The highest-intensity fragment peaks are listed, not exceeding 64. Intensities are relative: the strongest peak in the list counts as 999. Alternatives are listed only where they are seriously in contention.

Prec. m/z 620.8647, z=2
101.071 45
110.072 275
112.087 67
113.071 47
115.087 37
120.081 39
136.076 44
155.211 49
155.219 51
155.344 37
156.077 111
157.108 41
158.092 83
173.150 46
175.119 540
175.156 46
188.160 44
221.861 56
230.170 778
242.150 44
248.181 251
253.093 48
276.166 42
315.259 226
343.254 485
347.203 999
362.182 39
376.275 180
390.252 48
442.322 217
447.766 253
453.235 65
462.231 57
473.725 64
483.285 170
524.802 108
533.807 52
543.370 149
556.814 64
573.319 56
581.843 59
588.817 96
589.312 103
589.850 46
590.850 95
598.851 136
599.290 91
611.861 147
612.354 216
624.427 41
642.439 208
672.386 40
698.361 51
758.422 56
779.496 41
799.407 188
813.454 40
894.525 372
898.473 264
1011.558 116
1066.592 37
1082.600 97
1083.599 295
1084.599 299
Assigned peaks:
mz,ion
175.12,y1 +R
276.17,y2 +T
347.20,y3 +A
462.23,y4 +D
599.29,y5 +H
698.36,y6 +V
799.41,y7 +T
898.47,y8 +V
343.25,b1 +[+229.1629]-L
442.32,b2 +V
543.37,b3 +T
642.44,b4 +V
779.50,b5 +H
390.25,b5²⁺
894.53,b6 +D
447.77,b6²⁺
483.29,b7²⁺ +A
533.81,b8²⁺ +T
157.11,y1-H2O
158.09,y1-NH3
624.43,b4-H2O
524.80,b8-H2O²⁺
315.26,a1
611.86,p-H2O²⁺
612.35,p-NH3²⁺
253.09,internal HD
110.07,Imm-H
112.09,Imm-R-NH3
230.17,tag ion
Likeliest peptide: [+229.1629]-LVTVHDATR (99%)
Mods: a TMT 6/10/11-plex tag on the N-terminus; Calculated monoisotopic mass: 1239.7138 Da; Neutral mass: 1239.715 Da

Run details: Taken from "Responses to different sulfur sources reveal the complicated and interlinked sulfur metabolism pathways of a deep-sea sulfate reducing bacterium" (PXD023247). Species sampled: Oceanidesulfovibrio marinus. Recorded for this sample: run type: fraction series; strain: CS1; material: cells. enzyme=trypsin. The instrument was Q Exactive Plus, and the fragmentation method was HCD.